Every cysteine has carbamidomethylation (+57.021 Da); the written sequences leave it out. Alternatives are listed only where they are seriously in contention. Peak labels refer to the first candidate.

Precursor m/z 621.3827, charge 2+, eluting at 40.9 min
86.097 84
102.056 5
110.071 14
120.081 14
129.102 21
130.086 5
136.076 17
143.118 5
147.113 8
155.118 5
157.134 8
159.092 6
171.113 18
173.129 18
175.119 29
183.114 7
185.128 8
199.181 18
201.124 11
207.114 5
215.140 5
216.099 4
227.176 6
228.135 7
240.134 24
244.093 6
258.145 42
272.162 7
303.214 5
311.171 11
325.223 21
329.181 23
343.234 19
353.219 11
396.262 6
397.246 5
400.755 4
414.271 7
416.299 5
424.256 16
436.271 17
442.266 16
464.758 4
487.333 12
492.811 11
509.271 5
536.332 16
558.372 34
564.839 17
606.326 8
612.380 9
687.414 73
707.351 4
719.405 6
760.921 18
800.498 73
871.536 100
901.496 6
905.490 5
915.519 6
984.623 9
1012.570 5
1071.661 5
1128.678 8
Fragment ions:
175.119	y1 +R
303.214	y2 +K
416.299	y3 +L
487.333	y4 +A
558.372	y5 +A
687.414	y6 +E
800.498	y7 +I
400.755	y7(2+)
871.536	y8 +A
436.271	y8(2+)
984.623	y9 +I
492.811	y9(2+)
1071.661	y10 +S
536.332	y10(2+)
1128.678	y11 +G
564.839	y11(2+)
171.113	b2 +LG
258.145	b3 +S
442.266	b5 +IA
240.134	b3-H2O
353.219	b4-H2O
424.256	b5-H2O
143.118	a2
414.271	a5
612.380	p-H2O(2+)
157.134	internal IA-CO
173.129	internal SI-CO
183.114	internal SI-H2O
185.128	internal IA
201.124	internal SI
272.162	internal SIA
329.181	internal GSIA
86.097	immonium L/I
102.056	immonium E
Putative IDs:
- LGSIAIEAALKR, probability 99%
Formula: C55H100N16O16
Monoisotopic mass: 1240.7503 Da
Error: +0.4 ppm
Matched intensity: 73%
Backbone bonds with an ion: 11 of 11
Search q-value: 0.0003
Observed mass: 1240.751 Da

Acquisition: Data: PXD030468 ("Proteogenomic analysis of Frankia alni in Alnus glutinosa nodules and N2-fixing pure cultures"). Pellets lysed in LDS buffer with bead-beating, short SDS-PAGE, single-band in-gel reduction, iodoacetamide alkylation and trypsin digestion. NanoLC C18 60 min gradient on a Q Exactive HF, Top20 data-dependent acquisition, spectral counting. Sample details: organism: Frankia alni; strain: ACN14a. Proteolysis: trypsin. These spectra were measured on Q Exactive HF.